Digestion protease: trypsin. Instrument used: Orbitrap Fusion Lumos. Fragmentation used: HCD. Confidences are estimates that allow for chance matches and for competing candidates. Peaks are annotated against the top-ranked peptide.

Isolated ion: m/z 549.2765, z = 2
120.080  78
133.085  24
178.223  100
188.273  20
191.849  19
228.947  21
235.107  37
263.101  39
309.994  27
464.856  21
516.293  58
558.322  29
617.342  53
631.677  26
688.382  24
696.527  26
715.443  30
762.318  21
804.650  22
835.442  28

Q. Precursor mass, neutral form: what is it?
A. By the relation M = (m/z − 1.00728) × 2, M is 1096.538 Da.

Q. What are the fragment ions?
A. 516.29 -> y4, 617.34 -> y5 +T, 688.38 -> y6 +A, 835.44 -> y7 +F, 263.10 -> b2 +FD, 235.11 -> a2, 120.08 -> immonium F

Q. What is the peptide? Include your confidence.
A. FDFATPMLR (0.99)

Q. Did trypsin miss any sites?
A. None were missed.